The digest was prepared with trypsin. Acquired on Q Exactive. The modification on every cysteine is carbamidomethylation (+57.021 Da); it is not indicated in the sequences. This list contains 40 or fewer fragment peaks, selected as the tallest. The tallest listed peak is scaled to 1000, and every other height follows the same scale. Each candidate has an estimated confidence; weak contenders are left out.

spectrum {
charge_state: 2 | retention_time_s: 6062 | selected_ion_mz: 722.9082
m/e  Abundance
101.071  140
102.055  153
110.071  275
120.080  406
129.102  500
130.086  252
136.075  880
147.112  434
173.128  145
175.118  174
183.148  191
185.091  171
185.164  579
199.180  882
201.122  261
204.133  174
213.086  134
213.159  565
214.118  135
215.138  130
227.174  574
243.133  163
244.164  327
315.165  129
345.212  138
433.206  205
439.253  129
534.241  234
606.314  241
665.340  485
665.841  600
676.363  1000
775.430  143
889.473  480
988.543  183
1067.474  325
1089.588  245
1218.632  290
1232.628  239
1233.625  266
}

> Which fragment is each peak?
imm E: 102.055
imm F: 120.080
y_1-H2O: 129.102
y_1-NH3: 130.086
y_1: 147.112
internal TV-CO: 173.128
internal PS: 185.091
a_2: 199.180
internal TV: 201.122
internal VN: 214.118
internal LE-CO: 215.138
b_2: 227.174
internal LE: 243.133
y_2: 244.164
internal TVN: 315.165
y_3: 345.212
internal PSFT: 433.206
b_4-H2O: 439.253
y_6: 676.363
y_7: 775.430
y_8: 889.473
y_9: 988.543
y_10: 1089.588
y_11: 1218.632

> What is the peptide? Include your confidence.
ILETVNVPSFTPK (0.99)

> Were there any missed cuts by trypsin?
No, none.

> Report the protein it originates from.
E1 ubiquitin-activating enzyme (uba7, A0A671XK77), residues 746 to 758.

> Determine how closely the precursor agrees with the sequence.
Expected m/z 722.9059; deviation +3.1 ppm.